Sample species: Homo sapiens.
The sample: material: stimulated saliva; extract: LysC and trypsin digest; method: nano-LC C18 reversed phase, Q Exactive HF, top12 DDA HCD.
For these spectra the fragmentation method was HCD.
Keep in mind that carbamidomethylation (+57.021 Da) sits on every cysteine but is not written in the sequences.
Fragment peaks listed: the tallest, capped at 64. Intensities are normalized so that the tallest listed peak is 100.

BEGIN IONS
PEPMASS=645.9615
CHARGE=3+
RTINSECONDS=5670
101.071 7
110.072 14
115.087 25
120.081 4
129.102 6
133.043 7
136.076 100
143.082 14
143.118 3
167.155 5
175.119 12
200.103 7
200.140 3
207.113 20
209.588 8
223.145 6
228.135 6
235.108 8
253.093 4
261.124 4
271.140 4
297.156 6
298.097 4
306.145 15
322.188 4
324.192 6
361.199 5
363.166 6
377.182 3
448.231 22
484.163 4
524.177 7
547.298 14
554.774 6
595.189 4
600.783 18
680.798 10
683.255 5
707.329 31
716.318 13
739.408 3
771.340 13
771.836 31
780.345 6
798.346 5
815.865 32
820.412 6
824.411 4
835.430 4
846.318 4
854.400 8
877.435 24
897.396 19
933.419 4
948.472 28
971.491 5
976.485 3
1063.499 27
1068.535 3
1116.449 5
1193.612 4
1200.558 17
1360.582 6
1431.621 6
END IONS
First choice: AAYAQACHDAGLCVSWR
Conf.: near certain, 99%
Precursor error: +5.7 ppm
Matched intensity: 82%
Residues the ladder does not order: none
Peak identities:
y1: 175.119
y2: 361.199
y3: 448.231
y4: 547.298
y5: 707.329
y6: 820.412
y7: 877.435
y8: 948.472
y9: 1063.499
y10: 1200.558
y10++: 600.783
y11: 1360.582
y11++: 680.798
y12: 1431.621
y12++: 716.318
y13++: 780.345
y14++: 815.865
y15++: 897.396
b2: 143.082
b3: 306.145
b4: 377.182
b11: 1116.449
y13-H2O++: 771.340
y13-NH3++: 771.836
a2: 115.087
internal AQ: 200.103
internal AY-CO: 207.113
internal AY: 235.108
internal HD: 253.093
internal AQA: 271.140
internal CH: 298.097
internal YAQ: 363.166
internal ACHD: 484.163
Q immonium: 101.071
H immonium: 110.072
C(cam) immonium: 133.043
Y immonium: 136.076